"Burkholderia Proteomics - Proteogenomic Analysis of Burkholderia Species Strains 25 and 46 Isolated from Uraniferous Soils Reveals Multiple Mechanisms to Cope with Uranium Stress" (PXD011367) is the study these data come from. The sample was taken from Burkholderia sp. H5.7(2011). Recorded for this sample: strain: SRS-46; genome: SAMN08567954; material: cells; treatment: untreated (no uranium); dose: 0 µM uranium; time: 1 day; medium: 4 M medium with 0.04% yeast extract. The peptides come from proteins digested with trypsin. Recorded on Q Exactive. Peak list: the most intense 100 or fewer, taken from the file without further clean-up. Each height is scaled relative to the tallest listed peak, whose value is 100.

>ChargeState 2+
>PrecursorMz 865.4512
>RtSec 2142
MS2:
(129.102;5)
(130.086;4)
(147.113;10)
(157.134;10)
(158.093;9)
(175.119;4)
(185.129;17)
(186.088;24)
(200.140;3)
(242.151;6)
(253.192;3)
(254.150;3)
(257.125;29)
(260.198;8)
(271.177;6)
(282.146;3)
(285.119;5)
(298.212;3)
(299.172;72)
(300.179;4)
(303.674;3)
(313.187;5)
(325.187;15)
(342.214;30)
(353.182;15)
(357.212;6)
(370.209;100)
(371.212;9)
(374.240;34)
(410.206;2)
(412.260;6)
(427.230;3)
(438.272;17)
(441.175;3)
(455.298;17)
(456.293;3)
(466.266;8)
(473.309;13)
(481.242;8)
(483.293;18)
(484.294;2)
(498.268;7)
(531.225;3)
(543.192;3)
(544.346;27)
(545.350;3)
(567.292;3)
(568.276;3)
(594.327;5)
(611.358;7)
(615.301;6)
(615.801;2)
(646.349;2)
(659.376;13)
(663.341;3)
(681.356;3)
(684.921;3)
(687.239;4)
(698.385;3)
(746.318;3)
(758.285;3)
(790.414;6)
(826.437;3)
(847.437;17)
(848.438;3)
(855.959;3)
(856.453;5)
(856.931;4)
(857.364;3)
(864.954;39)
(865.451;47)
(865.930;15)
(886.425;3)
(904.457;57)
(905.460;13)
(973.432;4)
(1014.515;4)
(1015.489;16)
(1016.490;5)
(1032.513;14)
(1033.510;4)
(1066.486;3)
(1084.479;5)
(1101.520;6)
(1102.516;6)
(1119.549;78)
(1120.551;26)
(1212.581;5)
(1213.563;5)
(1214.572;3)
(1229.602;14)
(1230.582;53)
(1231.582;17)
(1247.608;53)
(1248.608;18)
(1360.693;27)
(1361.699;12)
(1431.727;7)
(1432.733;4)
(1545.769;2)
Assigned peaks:
- 129.102: y1-H2O
- 130.086: y1-NH3
- 147.113: y1
- 157.134: a2
- 158.093: int. AN-CO
- 185.129: b2
- 186.088: int. AN
- 242.151: int. IQ
- 257.125: int. ANA
- 260.198: y2
- 271.177: a3
- 282.146: b3-NH3
- 299.172: b3
- 313.187: int. AIQ
- 342.214: a4
- 353.182: b4-NH3
- 357.212: y3-NH3
- 370.209: b4
- 371.212: b4 13C
- 374.240: y3
- 427.230: int. NAIQ
- 455.298: y4-H2O
- 466.266: b5-NH3
- 473.309: y4
- 483.293: b5
- 484.294: b5 13C
- 544.346: y5
- 545.350: y5 13C
- 594.327: b6-NH3
- 611.358: b6
- 615.301: y12-H2O(2+)
- 615.801: y12-H2O(2+) 13C
- 659.376: y6
- 681.356: b7-NH3
- 698.385: b7
- 790.414: y7
- 826.437: b8
- 847.437: y8
- 848.438: y8 13C
- 856.453: precursor-H2O(2+)
- 856.931: precursor-NH3(2+)
- 865.451: precursor(2+)
- 904.457: y9
- 905.460: y9 13C
- 1014.515: y10-H2O
- 1015.489: y10-NH3
- 1016.490: y10-NH3 13C
- 1032.513: y10
- 1033.510: y10 13C
- 1102.516: y11-NH3
- 1119.549: y11
- 1120.551: y11 13C
- 1229.602: y12-H2O
- 1230.582: y12-NH3
- 1231.582: y12-NH3 13C
- 1247.608: y12
- 1248.608: y12 13C
- 1360.693: y13
- 1361.699: y13 13C
- 1431.727: y14
- 1432.733: y14 13C
- 1545.769: y15
Peptide call: IANAIQSQGGMDAVNLK [0.99]
PTMs: none
Elemental formula: C72H124N22O25S
Monoisotopic mass: 1728.8829 Da
Error: +2.9 ppm
Intensity explained: 83%
Bonds covered: 15 of 16
Order taken from the database: I1-A2